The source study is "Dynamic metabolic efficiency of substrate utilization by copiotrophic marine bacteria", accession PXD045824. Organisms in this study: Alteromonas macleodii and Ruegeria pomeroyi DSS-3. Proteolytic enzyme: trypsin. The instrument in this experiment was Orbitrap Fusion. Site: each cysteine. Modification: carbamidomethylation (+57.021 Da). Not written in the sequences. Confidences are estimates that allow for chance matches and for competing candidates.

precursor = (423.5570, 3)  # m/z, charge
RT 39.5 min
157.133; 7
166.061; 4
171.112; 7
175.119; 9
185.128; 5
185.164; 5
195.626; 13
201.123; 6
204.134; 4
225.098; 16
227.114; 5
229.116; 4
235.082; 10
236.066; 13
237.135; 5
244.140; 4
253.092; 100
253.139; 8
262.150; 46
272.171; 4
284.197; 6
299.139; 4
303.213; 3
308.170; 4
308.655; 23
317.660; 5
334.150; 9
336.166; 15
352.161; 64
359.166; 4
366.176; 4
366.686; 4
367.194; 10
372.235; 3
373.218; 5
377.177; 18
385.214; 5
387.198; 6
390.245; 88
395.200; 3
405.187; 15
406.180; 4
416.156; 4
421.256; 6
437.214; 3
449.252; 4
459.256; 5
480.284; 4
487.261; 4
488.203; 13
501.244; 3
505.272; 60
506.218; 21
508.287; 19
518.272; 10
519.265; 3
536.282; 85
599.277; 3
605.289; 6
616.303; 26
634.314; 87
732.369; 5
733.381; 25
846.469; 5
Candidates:
1. DHVALVEDSRK: almost certain
Modified residues: none | Error: -2.3 ppm | Matched intensity: 78% | Bonds covered: 9 of 10 | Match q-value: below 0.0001 | Protein: Alanine--tRNA ligase (alaS, Q5LRU1) | Neutral mass: 1267.649 Da
Labelled peaks:
157.133; 7 <internal AL-28>
166.061; 4 <none>
171.112; 7 <internal VA>
175.119; 9 <none>
185.128; 5 <internal AL>
185.164; 5 <none>
195.626; 13 <y3^2+>
201.123; 6 <internal VE-28>
204.134; 4 <none>
225.098; 16 <a2>
227.114; 5 <none>
229.116; 4 <internal VE>
235.082; 10 <b2-18>
236.066; 13 <none>
237.135; 5 <internal HV>
244.140; 4 <internal SR>
253.092; 100 <b2>
253.139; 8 <y4^2+>
262.150; 46 <none>
272.171; 4 <none>
284.197; 6 <internal VAL>
299.139; 4 <none>
303.213; 3 <y2>
308.170; 4 <internal HVA>
308.655; 23 <y5-18^2+>
317.660; 5 <y5^2+>
334.150; 9 <b3-18>
336.166; 15 <none>
352.161; 64 <b3>
359.166; 4 <internal DSR>
366.176; 4 <none>
366.686; 4 <none>
367.194; 10 <y6^2+>
372.235; 3 <y3-18>
373.218; 5 <y3-17>
377.177; 18 <none>
385.214; 5 <y10^3+>
387.198; 6 <none>
390.245; 88 <y3>
395.200; 3 <none>
405.187; 15 <b4-18>
406.180; 4 <none>
416.156; 4 <none>
421.256; 6 <internal HVAL>
437.214; 3 <none>
449.252; 4 <none>
459.256; 5 <y8^2+>
480.284; 4 <none>
487.261; 4 <y4-18>
488.203; 13 <none>
501.244; 3 <none>
505.272; 60 <y4>
506.218; 21 <none>
508.287; 19 <a5>
518.272; 10 <b5-18>
519.265; 3 <none>
536.282; 85 <b5>
599.277; 3 <none>
605.289; 6 <none>
616.303; 26 <y5-18>
634.314; 87 <y5>
732.369; 5 <none>
733.381; 25 <y6>
846.469; 5 <y7>